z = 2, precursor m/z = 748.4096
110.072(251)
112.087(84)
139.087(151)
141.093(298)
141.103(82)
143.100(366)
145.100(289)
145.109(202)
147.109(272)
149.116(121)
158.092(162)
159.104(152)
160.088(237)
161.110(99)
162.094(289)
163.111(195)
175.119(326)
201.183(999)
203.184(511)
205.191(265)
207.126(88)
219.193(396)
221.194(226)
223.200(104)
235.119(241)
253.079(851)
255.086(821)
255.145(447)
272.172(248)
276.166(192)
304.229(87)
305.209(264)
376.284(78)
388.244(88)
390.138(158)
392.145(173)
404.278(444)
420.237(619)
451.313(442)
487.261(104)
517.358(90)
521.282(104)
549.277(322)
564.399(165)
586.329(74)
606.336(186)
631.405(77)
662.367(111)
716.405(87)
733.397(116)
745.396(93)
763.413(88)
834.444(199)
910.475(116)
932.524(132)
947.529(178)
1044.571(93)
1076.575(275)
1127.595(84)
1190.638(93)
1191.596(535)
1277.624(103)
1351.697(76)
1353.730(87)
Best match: [iTRAQ8plex]-DEITFVSGAPR
Probability correct: 90%
PTMs: an iTRAQ 8-plex tag on the N-terminus
Elemental formula: C59[13C]7H106N17[15N]O21
Mass error: +4.1 ppm
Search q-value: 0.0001
Protein: Integrin alpha-6 (ITGA6, P23229)
Residues: 311-321
Order not fixed by the main ion series: S7-A9
Peak annotations:
- R-NH3 immonium, 112.087
- y1-NH3, 158.092
- y1, 175.119
- y2-NH3, 255.145
- y2, 272.172
- b1, 420.237
- y5, 487.261
- a2, 521.282
- b2, 549.277
- y6, 586.329
- b3, 662.367
- y7, 733.397
- b4-H2O, 745.396
- b4, 763.413
- y8, 834.444
- b5, 910.475
- y9, 947.529
- y10, 1076.575

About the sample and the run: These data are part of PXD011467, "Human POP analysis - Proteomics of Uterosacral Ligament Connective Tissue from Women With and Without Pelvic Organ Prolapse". Taxonomy: Homo sapiens. The sample: material: uterosacral ligament connective tissue. Peptides were produced with trypsin as the protease. Spectra from Q Exactive.